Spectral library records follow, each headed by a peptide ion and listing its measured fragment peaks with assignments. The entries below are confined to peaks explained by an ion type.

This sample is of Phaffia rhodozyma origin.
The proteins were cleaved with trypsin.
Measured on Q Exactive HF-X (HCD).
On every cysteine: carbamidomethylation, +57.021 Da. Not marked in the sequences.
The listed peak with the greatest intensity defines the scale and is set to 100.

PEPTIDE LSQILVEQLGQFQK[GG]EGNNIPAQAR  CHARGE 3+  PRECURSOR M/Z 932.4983
173.129 2 a2
175.119 8 y1
183.113 2 b2-H2O
201.123 2 b2
213.159 2 internal LV
214.155 4 internal QI-CO
216.098 7 internal SQ
227.175 5 internal IL
242.149 4 internal QI
246.156 7 y2
258.108 2 internal EQ
299.171 2 internal QLG
311.171 14 b3-H2O
326.243 3 internal ILV
329.181 25 b3
355.233 2 internal QIL
357.175 4 internal VEQ
374.214 4 y3
414.270 7 a4
424.254 6 b4-H2O
442.266 20 b4
445.251 5 y4
470.260 3 internal LVEQ
525.275 3 y5-NH3
527.354 3 a5
537.338 3 b5-H2O
538.320 2 b5-NH3
542.304 100 y5
555.349 8 b5
654.419 4 b6
655.386 9 y6
656.338 3 y11^2
711.862 2 y12-NH3^2
769.431 7 y7
793.904 3 y13^2
883.472 5 y8
886.438 6 y15^2
911.521 3 b8
940.495 17 y9
942.988 5 y16^2
998.502 4 y17-NH3^2
1024.602 2 b9
1063.029 3 y18-NH3^2
1069.538 14 y10
1112.565 3 y19-NH3^2
1121.073 5 y19^2
1177.611 4 y20^2
1311.677 7 y11
1439.734 4 y12
1586.801 4 y13
1771.882 4 y15
Confidence in the match: confident, 99%

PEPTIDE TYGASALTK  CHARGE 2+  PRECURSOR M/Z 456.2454
129.102 7 y1-H2O
130.086 2 y1-NH3
136.076 16 immonium Y
147.113 4 y1
187.144 3 internal LT-CO
193.097 6 internal YG-CO
198.087 1 internal GAS-H2O
215.139 1 internal LT
216.098 1 internal GAS
221.092 2 internal YG
230.150 3 y2-H2O
237.123 100 a2
248.160 11 y2
265.118 7 b2
287.135 6 internal GASA
304.129 1 b3-H2O
322.139 3 b3
361.244 5 y3
432.281 3 y4
519.313 5 y5
590.350 4 y6
629.361 4 y7-H2O
647.372 58 y7
810.434 5 y8
Confidence in the match: confident, 99%